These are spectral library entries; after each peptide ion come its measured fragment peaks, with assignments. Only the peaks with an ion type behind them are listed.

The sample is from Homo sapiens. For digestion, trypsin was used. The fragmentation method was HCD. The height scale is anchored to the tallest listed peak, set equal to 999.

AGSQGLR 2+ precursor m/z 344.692
560.32:999 (y5); 617.34:889 (y6); 335.69:635 (parent-H2O++); 473.29:566 (y4); 280.66:520 (y5++);
129.07:474 (b2); 271.66:417 (y5-H2O++); 300.17:414 (y6-H2O++); 216.10:397 (b3); 456.26:234 (y4-NH3);
175.12:210 (y1); 309.17:101 (y6++); 288.20:71 (y2); 198.09:66 (b3-H2O); 326.15:52 (b4-H2O)
Probability correct: 95%

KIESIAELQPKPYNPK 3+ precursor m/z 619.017
129.10:999 (y1-H2O); 843.47:821 (y7); 771.42:327 (b7); 613.35:251 (parent-NH3+++); 226.15:246 (y2-H2O);
244.17:246 (y2); 807.44:241 (y14++); 600.31:172 (internal-PKPYN); 742.91:163 (y13++); 643.35:145 (y11++ iso1);
642.85:140 (y11++); 954.51:137 (y8-NH3); 375.17:136 (internal-PYN); 242.15:135 (internal-LQ); 1012.57:133 (b9);
884.51:118 (b8); 358.21:104 (y3); 312.15:77 (internal-IES-H2O); 201.09:73 (internal-AE); 1084.60:72 (y9);
147.11:66 (y1); 136.08:66 (imm Y); 607.34:61 (y10++); 542.81:59 (y9++); 1284.69:56 (y11);
330.16:56 (internal-IES); 601.30:54 (y5-NH3); 225.12:51 (internal-IE-H2O); 243.13:47 (internal-IE); 422.24:47 (y7++);
477.76:44 (y8-NH3++)
Probability correct: 99%

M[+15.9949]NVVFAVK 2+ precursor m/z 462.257
563.36:999 (y5); 464.29:924 (y4); 318.18:729 (internal-VFA); 129.10:673 (y1-H2O); 130.09:653 (y1-NH3);
147.11:651 (y1); 317.22:486 (y3); 262.09:438 (b2); 361.15:426 (b3); 246.18:413 (y2);
662.43:399 (y6); 297.16:334 (b3-CH4SO); 198.09:321 (b2-CH4SO); 120.08:296 (imm F); 417.25:294 (internal-VVFA);
245.06:236 (b2-NH3); 344.13:222 (b3-NH3); 228.17:130 (y2-H2O)
Probability correct: 99%

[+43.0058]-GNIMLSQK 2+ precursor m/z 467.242
606.32:999 (y5); 215.08:654 (b2); 362.20:620 (y3); 475.28:588 (y4); 300.17:362 (a3);
328.16:342 (b3); 147.11:225 (y1); 129.10:211 (y1-H2O); 719.41:187 (y6); 258.14:178 (y2-NH3);
130.09:137 (y1-NH3); 257.16:120 (y2-H2O); 216.10:118 (internal-SQ); 245.13:117 (internal-IM); 217.14:116 (internal-IM-CO);
275.17:110 (y2); 311.13:106 (b3-NH3)
Probability correct: 99%